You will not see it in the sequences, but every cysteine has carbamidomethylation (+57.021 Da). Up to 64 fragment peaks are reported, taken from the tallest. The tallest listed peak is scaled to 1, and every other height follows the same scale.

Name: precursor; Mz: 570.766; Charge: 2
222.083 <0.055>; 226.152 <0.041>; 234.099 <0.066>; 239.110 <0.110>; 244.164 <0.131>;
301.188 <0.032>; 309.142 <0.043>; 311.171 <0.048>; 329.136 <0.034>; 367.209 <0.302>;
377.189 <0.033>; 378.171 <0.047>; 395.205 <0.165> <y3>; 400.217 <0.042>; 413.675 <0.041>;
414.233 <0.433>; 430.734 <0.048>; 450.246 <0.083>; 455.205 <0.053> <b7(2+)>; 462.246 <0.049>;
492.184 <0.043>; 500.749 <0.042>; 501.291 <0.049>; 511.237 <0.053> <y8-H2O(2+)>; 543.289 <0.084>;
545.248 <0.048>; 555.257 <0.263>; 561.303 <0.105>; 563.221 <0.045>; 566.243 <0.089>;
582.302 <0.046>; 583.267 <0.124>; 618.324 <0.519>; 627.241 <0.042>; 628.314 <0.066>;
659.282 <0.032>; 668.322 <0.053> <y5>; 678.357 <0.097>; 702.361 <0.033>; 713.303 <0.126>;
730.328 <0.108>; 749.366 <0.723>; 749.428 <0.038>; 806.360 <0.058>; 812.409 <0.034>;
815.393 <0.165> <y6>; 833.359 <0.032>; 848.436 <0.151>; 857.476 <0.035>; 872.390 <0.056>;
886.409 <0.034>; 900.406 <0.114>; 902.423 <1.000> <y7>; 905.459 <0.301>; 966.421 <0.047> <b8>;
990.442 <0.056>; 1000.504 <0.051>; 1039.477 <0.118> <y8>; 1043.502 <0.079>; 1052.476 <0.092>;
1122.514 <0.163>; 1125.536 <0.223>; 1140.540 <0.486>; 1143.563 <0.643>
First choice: THSFLCYGR (0.99)
PTMs: only the fixed ones
Molecular formula: C50H73N15O14S
Explained intensity: 19%
Bond coverage: 7 of 8
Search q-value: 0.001
Protein: Ectonucleoside triphosphate diphosphohydrolase 2 (Entpd2, O55026)
Position in protein: 237-245
Observed mass: 1139.517 Da
Termini: one end was not made by the enzyme

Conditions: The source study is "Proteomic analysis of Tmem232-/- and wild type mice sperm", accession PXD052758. Taxon: Mus musculus. Experimental condition: material: sperm from caudal epididymis; time: 8 weeks old; multiplexed genotypes: Tmem232 knockout and wild type. Digestion protease: trypsin. The mass spectrometer was timsTOF Pro. Fragments with a clear isotope pattern were recalculated as singly charged ions.